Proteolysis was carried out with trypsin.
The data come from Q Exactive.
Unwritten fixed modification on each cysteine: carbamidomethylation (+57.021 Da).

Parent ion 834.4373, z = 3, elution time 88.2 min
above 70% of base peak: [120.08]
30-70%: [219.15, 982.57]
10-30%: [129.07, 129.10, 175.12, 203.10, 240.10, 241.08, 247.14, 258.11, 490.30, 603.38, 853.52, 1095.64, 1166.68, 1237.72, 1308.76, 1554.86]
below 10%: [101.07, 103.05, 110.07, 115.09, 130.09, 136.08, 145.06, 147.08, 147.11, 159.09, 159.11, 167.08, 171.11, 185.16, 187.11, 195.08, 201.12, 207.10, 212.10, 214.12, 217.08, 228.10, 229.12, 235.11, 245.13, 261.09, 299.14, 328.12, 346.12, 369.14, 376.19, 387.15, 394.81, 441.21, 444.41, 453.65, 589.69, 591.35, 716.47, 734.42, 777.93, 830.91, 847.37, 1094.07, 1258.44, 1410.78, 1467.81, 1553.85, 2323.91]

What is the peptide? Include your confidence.
FVEQEESVSGTAAAIEHIITTLR
Match probability: 0.99

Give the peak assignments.
| m/z | ion |
|---|---|
| 101.07 | immonium Q |
| 110.07 | immonium H |
| 120.08 | immonium F |
| 145.06 | internal SG |
| 159.11 | internal SV-28 |
| 175.12 | y1 |
| 187.11 | internal SV |
| 201.12 | internal VE-28 |
| 203.10 | internal TT |
| 214.12 | internal AAA |
| 217.08 | internal ES |
| 219.15 | a2 |
| 229.12 | internal VE |
| 240.10 | internal EQ-18 |
| 247.14 | b2 |
| 258.11 | internal EQ |
| 328.12 | internal EES-18 |
| 346.12 | internal EES |
| 369.14 | internal EQE-18 |
| 376.19 | b3 |
| 387.15 | internal EQE |
| 490.30 | y4 |
| 603.38 | y5 |
| 716.47 | y6 |
| 853.52 | y7 |
| 982.57 | y8 |
| 1095.64 | y9 |
| 1166.68 | y10 |
| 1237.72 | y11 |
| 1308.76 | y12 |
| 1553.85 | y15 |

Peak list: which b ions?
b2 and b3.

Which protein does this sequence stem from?
Methyl-accepting chemotaxis protein (HMPREF9195_02352, A0AA87TDW5, Treponema medium), residues 415 to 437.